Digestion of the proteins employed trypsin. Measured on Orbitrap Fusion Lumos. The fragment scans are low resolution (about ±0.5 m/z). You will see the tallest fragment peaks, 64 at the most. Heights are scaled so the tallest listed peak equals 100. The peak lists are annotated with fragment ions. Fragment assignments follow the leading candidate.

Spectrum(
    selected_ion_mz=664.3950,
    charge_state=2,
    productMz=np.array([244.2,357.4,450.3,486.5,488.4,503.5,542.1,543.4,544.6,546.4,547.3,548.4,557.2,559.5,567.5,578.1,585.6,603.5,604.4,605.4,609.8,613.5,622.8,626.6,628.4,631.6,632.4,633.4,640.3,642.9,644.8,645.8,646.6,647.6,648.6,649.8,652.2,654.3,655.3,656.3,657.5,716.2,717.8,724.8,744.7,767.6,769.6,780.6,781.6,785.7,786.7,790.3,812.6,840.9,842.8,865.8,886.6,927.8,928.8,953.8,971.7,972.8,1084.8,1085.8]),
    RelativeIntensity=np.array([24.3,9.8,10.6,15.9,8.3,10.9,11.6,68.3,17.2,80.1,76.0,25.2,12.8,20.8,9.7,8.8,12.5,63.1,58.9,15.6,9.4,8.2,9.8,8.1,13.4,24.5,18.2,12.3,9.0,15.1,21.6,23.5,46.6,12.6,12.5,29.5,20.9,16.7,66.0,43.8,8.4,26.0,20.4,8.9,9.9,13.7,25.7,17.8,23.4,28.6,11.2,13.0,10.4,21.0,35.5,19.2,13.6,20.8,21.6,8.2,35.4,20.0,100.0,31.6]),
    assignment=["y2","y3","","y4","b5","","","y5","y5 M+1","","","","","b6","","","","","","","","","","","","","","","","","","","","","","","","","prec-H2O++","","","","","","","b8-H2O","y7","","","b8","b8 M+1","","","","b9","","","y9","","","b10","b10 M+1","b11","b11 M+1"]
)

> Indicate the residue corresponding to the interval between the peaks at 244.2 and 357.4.
The step is 113.2; leucine or isoleucine (L/I) has residue mass 113.1 and matches it.

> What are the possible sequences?
SSLLSALLGEIPK
Assignment confidence: 0.99

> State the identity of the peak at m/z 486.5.
m/z 486.5 corresponds to y4, i.e. the last 4 residues (EIPK), charge 1+.

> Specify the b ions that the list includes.
b5, b6, b8, b9, b10 and b11.